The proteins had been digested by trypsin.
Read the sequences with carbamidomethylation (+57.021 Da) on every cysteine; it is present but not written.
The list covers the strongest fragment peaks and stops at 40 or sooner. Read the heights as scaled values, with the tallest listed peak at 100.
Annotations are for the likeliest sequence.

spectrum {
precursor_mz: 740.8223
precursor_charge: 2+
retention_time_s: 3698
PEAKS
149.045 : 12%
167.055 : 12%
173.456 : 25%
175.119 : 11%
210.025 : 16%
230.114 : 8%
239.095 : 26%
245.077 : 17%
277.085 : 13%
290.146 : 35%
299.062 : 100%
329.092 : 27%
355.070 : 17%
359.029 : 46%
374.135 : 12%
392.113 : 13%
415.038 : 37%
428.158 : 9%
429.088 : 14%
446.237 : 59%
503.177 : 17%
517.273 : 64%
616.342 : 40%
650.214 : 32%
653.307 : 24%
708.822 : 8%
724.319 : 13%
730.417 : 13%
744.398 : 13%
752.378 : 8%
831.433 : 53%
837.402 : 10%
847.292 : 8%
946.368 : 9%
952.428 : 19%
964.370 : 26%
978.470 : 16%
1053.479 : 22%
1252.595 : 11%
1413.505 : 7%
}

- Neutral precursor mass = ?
  M = (m/z − 1.00728) × 2 = 1479.630 Da.

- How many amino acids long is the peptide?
  Residue count: 13.

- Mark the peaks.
  175.12 y1 +R, 290.15 y2 +D, 446.24 y4 +GV, 517.27 y5 +A, 616.34 y6 +V, 744.40 y7 +Q, 831.43 y8 +S, 978.47 y9 +M[+15.9949], 374.14 b3 +[-17.0265]-QFD, 503.18 b4 +E, 650.21 b5 +M[+15.9949], 964.37 b8 +SQV, 847.29 b7-H2O, 946.37 b8-H2O, 708.82 precursor-CH4SO 2+, 245.08 internal DE, 277.09 internal EM[+15.9949], 392.11 internal DEM[+15.9949]

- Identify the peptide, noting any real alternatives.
  [-17.0265]-QFDEM[+15.9949]SQVAGVDR
Reliability: 99%

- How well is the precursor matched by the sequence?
  Computed m/z 740.8223, giving 0.0 ppm error.

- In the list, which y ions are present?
  y1, y2, y4, y5, y6, y7, y8 and y9.

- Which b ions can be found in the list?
  b3, b4, b5 and b8.

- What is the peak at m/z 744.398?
  The signal at m/z 744.398 is annotated y7: the last 7 residues (QVAGVDR), charge 1+.